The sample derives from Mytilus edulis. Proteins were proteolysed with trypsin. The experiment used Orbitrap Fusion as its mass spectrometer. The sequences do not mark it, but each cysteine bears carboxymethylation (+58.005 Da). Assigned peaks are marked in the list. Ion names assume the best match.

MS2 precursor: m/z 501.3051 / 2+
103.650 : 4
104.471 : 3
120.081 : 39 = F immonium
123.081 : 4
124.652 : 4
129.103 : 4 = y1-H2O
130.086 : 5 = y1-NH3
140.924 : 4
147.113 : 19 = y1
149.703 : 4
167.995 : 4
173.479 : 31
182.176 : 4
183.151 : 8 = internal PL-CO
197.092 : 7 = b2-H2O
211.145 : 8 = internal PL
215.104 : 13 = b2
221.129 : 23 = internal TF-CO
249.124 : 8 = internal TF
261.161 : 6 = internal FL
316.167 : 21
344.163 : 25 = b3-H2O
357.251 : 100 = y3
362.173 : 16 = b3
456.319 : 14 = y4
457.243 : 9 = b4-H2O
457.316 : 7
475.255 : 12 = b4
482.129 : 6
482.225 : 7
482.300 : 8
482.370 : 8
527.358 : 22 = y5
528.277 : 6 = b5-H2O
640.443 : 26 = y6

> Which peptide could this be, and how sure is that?
  [Acetyl]-ATFLAVPLK, 99%

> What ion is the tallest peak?
m/z: 357.251 | Ion: y3 | Description: the last 3 residues (PLK), charge 1+